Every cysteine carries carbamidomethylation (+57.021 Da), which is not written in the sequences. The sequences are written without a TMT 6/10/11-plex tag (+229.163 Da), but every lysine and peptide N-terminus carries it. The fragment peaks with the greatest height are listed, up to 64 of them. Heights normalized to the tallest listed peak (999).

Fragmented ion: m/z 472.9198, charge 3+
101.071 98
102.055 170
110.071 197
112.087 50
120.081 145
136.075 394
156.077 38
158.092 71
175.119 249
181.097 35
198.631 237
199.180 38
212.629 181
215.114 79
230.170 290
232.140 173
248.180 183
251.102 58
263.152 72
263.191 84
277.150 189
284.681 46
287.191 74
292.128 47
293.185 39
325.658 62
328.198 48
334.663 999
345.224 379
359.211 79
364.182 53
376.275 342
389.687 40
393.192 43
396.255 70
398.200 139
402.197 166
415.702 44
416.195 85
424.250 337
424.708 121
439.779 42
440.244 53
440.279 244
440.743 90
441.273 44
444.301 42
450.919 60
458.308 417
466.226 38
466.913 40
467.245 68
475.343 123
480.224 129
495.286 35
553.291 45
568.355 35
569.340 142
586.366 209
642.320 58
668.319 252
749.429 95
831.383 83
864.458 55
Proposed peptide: GHEDYQIIGR - 0.99
Molecular formula: C59[13C]4H98N17[15N]O19 | Mass error: +1.1 ppm | Explained intensity: 67% | Source protein: UDP-N-acetylmuramoyl-L-alanyl-D-glutamate--2,6-diaminopimelate ligase (murE, A0ABX6NE43) | Location: 468-477 | Taxon: Oceanidesulfovibrio marinus | Stretches of unproven order: none
Peaks accounted for: 334.663 [b4 2+], 458.308 [y4], 136.075 [Y immonium], 345.224 [y3], 424.250 [b2], 230.170 [tag ion], 668.319 [b4], 175.119 [y1], 586.366 [y5], 110.071 [H immonium], 277.150 [b3 2+], 212.629 [b2 2+], 232.140 [y2], 102.055 [E immonium], 569.340 [y5-NH3], 480.224 [b6 2+], 101.071 [Q immonium], 749.429 [y6], 416.195 [b5 2+], 831.383 [b5], 215.114 [y2-NH3], 287.191 [b1], 158.092 [y1-NH3], 396.255 [a2], 467.245 [parent-NH3 3+], 325.658 [b4-H2O 2+], 864.458 [y7], 112.087 [R-NH3 immonium], 328.198 [y3-NH3], 292.128 [int(YQ)], 553.291 [b3], 466.913 [parent-H2O 3+]

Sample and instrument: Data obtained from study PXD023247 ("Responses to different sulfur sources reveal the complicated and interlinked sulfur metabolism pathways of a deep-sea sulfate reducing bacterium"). Sample species: Oceanidesulfovibrio marinus. Digestion was done with trypsin. Run on Q Exactive Plus, fragmented with HCD.